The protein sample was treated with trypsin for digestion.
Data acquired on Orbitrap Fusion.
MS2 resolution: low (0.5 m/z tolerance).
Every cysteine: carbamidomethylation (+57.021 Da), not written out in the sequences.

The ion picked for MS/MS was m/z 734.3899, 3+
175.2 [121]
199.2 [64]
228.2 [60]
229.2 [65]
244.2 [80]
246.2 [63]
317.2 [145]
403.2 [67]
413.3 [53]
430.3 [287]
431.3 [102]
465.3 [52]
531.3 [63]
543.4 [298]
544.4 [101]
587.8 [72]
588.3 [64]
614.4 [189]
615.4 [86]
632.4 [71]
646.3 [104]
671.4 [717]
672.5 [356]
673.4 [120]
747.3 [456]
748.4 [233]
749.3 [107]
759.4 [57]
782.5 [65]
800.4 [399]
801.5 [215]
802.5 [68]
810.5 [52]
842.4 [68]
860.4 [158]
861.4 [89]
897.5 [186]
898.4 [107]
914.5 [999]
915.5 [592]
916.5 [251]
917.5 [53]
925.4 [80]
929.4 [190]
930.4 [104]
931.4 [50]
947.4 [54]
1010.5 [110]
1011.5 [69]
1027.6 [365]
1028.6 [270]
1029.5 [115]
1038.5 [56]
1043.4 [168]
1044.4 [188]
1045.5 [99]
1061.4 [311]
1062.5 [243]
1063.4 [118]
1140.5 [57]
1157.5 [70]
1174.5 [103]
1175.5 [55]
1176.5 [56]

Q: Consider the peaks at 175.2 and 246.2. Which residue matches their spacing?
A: The gap equals 71.0 and corresponds to alanine (A), which has a residue mass of 71.0.

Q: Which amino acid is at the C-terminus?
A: The residue is arginine (R).

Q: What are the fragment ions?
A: y(1) = 175.2, b(2) = 199.2, y(2)-NH3 = 229.2, y(2) = 246.2, y(3) = 317.2, b(4) = 403.2, y(4)-NH3 = 413.3, y(4) = 430.3, y(4) M+1 = 431.3, b(11)++ = 531.3, y(5) = 543.4, y(5) M+1 = 544.4, b(12)++ = 587.8, y(6) = 614.4, y(6) M+1 = 615.4, b(7) = 632.4, y(7) = 671.4, y(7) M+1 = 672.5, b(8) = 747.3, b(8) M+1 = 748.4, y(8)-H2O = 782.5, y(8) = 800.4, y(8) M+1 = 801.5, b(9)-H2O = 842.4, b(9) = 860.4, b(9) M+1 = 861.4, y(9)-NH3 = 897.5, y(9)-NH3 M+1 = 898.4, y(9) = 914.5, y(9) M+1 = 915.5, b(10)-H2O = 929.4, b(10)-H2O M+1 = 930.4, b(10) = 947.4, y(10)-NH3 = 1010.5, y(10)-NH3 M+1 = 1011.5, y(10) = 1027.6, y(10) M+1 = 1028.6, b(11) = 1061.4, b(11) M+1 = 1062.5, y(11) = 1140.5, b(12) = 1174.5, b(12) M+1 = 1175.5

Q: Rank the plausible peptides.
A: TPGFTGADLSNLLNEGAILAAR, 0.99

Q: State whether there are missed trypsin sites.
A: No missed sites.

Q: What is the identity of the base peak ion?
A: The signal at m/z 914.5 corresponds to y(9), namely the last 9 residues (NEGAILAAR), charge 1+.